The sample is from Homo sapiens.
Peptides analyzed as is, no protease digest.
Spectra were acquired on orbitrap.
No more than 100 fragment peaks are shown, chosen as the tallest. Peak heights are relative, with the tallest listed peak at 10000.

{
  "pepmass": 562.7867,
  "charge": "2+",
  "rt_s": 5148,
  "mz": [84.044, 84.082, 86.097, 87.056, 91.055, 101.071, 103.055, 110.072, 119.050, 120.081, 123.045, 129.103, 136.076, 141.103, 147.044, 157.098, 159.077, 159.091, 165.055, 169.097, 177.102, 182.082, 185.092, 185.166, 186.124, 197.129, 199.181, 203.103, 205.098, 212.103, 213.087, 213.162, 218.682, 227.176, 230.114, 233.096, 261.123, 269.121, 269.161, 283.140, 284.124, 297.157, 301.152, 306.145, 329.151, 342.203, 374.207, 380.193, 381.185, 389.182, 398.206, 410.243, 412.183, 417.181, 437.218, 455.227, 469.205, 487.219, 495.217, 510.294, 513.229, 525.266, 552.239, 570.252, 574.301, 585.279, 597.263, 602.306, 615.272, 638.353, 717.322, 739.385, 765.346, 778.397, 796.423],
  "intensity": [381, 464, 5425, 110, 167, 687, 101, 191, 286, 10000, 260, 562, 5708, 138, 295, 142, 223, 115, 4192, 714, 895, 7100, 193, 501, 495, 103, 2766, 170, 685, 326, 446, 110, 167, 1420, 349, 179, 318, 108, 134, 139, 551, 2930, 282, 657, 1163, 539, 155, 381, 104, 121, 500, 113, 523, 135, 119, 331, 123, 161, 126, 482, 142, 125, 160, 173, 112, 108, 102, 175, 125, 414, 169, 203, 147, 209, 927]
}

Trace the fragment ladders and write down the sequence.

Precursor at m/z 562.7867 and 2+, hence neutral mass 1123.559 Da.

y series, read from the C-terminus, starting from water plus a proton (19.018):
y1 182.082: +163.064 = Y
y2 329.151: +147.069 = F
y4 487.219: +158.068 = a gap consistent with A + S, or G + T
Last y ion to whole peptide (MH+): 637.35 = an unresolved gap

b series, N-terminal residue first, counted from a proton (1.007):
b2 227.176: +226.169 = maybe L/I + L/I
b3 342.203: +115.027 = D
b5 510.294: +168.091 = a gap consistent with A + P
b6 638.353: +128.059 = Q
b8 796.423: +158.070 = a gap consistent with A + S, or G + T
End of the b ladder to MH+ - H2O: 310.13 = a gap consistent with F + Y

From these steps alone: <226.169>D<168.091>Q<158.070>FY.

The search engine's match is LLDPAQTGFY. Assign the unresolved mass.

226.169: LL, 226.168 by calculation
168.091: PA, 168.090 by calculation
158.070: TG, 158.069 by calculation
Total: 1123.555 Da calculated, 1123.559 Da from the precursor.

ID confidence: very high
Peak identities:
* 120.081 = Imm-F
* 182.082 = y1
* 136.076 = Imm-Y
* 86.097 = Imm-L/I
* 297.157 = int(PAQ)
* 199.181 = a2
* 227.176 = b2
* 329.151 = y2
* 796.423 = b8
* 177.102 = int(GF-CO)
* 169.097 = int(PA)
* 101.071 = Imm-Q
* 205.098 = int(GF)
* 306.145 = int(TGF)
* 284.124 = int(DPA)
* 342.203 = b3
* 412.183 = int(DPAQ)
* 398.206 = int(PAQT)
* 510.294 = b5
* 213.087 = int(DP)
* 638.353 = b6
* 84.044 = Imm-Q-NH3
* 230.114 = int(QT)
* 455.227 = int(PAQTG)
* 212.103 = int(QT-H2O)
* 301.152 = int(AQT)
* 159.077 = int(TG)
* 185.092 = int(DP-CO)
* 487.219 = y4
* 283.140 = int(AQT-H2O)
* 141.103 = int(PA-CO)
* 469.205 = y4-H2O
* 597.263 = y5-H2O